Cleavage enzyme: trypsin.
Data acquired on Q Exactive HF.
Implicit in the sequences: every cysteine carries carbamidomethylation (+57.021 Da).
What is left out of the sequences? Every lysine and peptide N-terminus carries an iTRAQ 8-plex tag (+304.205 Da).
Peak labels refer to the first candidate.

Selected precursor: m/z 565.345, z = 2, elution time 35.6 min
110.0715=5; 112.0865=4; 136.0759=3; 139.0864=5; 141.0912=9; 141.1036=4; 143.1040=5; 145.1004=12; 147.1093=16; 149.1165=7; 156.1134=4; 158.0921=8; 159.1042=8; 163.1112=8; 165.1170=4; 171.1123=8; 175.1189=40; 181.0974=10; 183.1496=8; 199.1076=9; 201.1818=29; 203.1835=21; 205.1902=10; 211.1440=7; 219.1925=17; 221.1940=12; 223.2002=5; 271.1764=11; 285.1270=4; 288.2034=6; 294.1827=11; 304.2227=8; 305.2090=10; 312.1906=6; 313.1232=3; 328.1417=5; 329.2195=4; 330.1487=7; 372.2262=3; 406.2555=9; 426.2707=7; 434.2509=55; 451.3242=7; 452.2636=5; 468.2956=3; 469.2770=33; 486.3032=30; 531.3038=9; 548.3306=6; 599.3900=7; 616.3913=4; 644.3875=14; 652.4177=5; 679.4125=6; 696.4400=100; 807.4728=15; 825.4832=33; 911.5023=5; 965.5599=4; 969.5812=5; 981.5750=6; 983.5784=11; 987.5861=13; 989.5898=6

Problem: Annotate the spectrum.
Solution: 175.1189 (y_1), 288.2034 (y_2), 486.3032 (y_4), 599.3900 (y_5), 696.4400 (y_6), 434.2509 (b_1), 531.3038 (b_2), 644.3875 (b_3), 158.0921 (y_1-NH3), 271.1764 (y_2-NH3), 372.2262 (y_3-NH3), 468.2956 (y_4-H2O), 469.2770 (y_4-NH3), 679.4125 (y_6-NH3), 406.2555 (a_1), 616.3913 (a_3), 171.1123 (internal PT-CO), 181.0974 (internal PT-H2O), 183.1496 (internal PL-CO), 199.1076 (internal PT), 211.1440 (internal PL), 294.1827 (internal LPT-H2O), 312.1906 (internal LPT), 112.0865 (immonium R-NH3)

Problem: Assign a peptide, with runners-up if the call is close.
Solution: EPLPTLR (prob. 98%)